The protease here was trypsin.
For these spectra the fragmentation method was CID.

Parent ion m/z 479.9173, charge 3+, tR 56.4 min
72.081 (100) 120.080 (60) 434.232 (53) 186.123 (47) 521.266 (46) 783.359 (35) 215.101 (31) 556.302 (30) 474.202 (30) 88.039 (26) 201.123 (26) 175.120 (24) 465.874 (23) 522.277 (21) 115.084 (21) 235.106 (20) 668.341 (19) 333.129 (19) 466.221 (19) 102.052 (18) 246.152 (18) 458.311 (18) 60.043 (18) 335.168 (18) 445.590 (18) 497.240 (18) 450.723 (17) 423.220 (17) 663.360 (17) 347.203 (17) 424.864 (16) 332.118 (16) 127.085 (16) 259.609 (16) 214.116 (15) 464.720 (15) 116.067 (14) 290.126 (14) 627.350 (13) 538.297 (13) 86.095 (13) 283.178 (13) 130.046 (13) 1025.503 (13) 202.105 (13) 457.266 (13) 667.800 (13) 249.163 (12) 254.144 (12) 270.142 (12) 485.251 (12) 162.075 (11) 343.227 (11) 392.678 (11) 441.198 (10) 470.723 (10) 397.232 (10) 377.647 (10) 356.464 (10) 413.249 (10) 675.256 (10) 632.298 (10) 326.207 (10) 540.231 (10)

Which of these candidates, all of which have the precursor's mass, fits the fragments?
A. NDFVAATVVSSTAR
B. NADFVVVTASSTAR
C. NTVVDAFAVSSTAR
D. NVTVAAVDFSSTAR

Answer: D

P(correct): 0.99
Assignments:
m/z 72.081: V immonium
m/z 120.080: F immonium
m/z 434.232: y4
m/z 186.123: a2
m/z 521.266: y5
m/z 783.359: y7
m/z 556.302: b6
m/z 88.039: D immonium
m/z 175.120: y1
m/z 668.341: y6
m/z 246.152: y2
m/z 60.043: S immonium
m/z 347.203: y3
m/z 214.116: b2
m/z 538.297: b6-H2O